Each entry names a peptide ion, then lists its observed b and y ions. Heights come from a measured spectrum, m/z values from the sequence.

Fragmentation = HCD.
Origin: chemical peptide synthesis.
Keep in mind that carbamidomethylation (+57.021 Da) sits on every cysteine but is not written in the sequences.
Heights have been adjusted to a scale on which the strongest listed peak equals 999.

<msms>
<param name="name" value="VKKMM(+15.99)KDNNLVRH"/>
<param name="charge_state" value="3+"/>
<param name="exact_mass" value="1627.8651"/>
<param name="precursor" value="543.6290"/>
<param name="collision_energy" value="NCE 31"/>
<masses>156.0768 228.1707 312.1779 356.2656 376.7117 411.2463 498.2727 524.3303 571.7904 609.8203 637.3106 701.3581 737.4051 752.4162 765.4056 867.4431</masses>
<heights>130 170 40 30 40 210 380 80 110 90 330 999 110 100 150 70</heights>
<assignment>"y1" "b2" "y2" "b3" "y6++" "y3" "y8++" "y4" "y9++" "b10++" "y10++" "y11++" "b12++" "y6" "y12++" "y7"</assignment>
</msms>

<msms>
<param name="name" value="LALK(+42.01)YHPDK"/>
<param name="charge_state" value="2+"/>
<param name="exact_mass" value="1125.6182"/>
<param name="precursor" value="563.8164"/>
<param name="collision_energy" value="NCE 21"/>
<masses>147.1128 185.1284 262.1397 298.2125 359.1925 468.3181 471.7558 496.2514 507.2744 631.3813 659.3148 768.4403 829.4203 942.5043 980.5200 1013.5414</masses>
<heights>70 260 30 60 400 150 999 130 320 50 320 330 270 420 70 100</heights>
<assignment>"y1" "b2" "y2" "b3" "y3" "b4" "y7++" "y4" "y8++" "b5" "y5" "b6" "y6" "y7" "b8" "y8"</assignment>
</msms>

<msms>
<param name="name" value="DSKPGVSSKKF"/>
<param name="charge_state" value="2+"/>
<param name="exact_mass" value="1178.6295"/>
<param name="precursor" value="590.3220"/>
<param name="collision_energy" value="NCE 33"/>
<masses>166.0863 203.0663 294.1812 331.1612 422.2762 425.2451 428.2140 489.2926 507.7826 509.3082 532.8086 584.3038 596.3402 671.3359 695.4086 752.4301 758.3679 849.4828 886.4629 977.5778</masses>
<heights>20 20 170 80 30 150 50 160 200 30 200 30 80 10 30 70 20 999 120 10</heights>
<assignment>"y1" "b2" "y2" "b3" "y3" "y8++" "b4" "y9++" "b10++" "y4" "y10++" "b6" "y5" "b7" "y6" "y7" "b8" "y8" "b9" "y9"</assignment>
</msms>

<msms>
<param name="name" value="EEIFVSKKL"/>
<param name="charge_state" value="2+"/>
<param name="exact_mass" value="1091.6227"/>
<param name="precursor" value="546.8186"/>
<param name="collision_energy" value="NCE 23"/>
<masses>132.1019 259.0925 260.1969 361.2340 372.1765 388.2918 417.7760 475.3239 481.2713 482.2973 519.2449 574.3923 618.3134 705.3454 721.4607 833.4404 834.5447 961.5353</masses>
<heights>90 999 250 110 380 90 490 559 370 200 140 529 90 20 809 20 420 70</heights>
<assignment>"y1" "b2" "y2" "y6++" "b3" "y3" "y7++" "y4" "b8++" "y8++" "b4" "y5" "b5" "b6" "y6" "b7" "y7" "b8"</assignment>
</msms>

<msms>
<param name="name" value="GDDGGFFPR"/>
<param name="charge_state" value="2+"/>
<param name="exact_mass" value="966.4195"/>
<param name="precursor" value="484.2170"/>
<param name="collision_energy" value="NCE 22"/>
<masses>173.0557 175.1190 272.1717 288.0826 340.6794 345.1041 398.1928 402.1255 419.2401 455.7063 549.1940 566.3085 623.3300 680.3515 696.2624 795.3784</masses>
<heights>240 50 569 649 20 140 60 80 659 170 80 350 380 999 110 360</heights>
<assignment>"b2" "y1" "y2" "b3" "y6++" "b4" "y7++" "b5" "y3" "y8++" "b6" "y4" "y5" "y6" "b7" "y7"</assignment>
</msms>